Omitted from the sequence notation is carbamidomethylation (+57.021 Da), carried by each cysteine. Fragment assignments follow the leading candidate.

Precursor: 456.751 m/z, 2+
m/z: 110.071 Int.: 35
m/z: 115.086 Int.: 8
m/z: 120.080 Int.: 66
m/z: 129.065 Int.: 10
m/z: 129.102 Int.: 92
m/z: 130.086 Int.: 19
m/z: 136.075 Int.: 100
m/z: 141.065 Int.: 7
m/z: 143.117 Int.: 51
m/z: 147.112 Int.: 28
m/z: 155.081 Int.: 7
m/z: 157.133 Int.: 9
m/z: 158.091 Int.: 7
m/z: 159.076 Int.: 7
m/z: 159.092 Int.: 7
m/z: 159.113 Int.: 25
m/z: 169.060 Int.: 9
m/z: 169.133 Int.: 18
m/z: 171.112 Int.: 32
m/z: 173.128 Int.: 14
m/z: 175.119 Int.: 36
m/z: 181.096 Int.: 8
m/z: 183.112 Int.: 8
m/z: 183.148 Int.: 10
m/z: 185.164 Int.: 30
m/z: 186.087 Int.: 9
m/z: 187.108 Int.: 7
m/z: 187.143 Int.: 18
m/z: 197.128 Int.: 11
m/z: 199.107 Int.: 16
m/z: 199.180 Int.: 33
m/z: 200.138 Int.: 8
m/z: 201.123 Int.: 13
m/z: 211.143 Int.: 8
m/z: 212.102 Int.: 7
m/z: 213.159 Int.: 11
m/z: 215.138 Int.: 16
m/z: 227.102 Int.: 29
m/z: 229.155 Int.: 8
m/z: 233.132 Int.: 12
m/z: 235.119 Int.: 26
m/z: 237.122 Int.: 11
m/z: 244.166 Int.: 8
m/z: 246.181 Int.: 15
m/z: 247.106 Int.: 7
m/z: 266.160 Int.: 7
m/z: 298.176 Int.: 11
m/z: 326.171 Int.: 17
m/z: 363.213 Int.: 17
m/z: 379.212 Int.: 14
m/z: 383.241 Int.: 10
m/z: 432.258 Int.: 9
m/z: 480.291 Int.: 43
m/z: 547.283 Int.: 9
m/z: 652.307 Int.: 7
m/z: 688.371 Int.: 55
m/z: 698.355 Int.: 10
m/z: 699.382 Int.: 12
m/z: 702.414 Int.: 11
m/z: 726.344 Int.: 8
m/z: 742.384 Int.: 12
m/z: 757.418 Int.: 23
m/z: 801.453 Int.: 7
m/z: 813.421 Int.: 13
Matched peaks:
246.181 y2
383.241 y3
480.291 y4
742.384 y6
813.421 y7
171.112 b2
229.155 y2-NH3
143.117 a2
363.213 internal-PHK
110.071 imm H
120.080 imm F
Proposed peptides: {"VAFDPHKV": "favoured, 80%"}
Measured neutral mass: 911.487 Da

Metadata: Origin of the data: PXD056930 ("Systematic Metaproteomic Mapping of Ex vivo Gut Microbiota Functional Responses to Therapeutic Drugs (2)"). Sample details: organism: human gut metagenome; material: feces (ex vivo cultured gut microbiota). Protease used: trypsin. The instrument was Orbitrap Exploris 480, and the fragmentation method was HCD.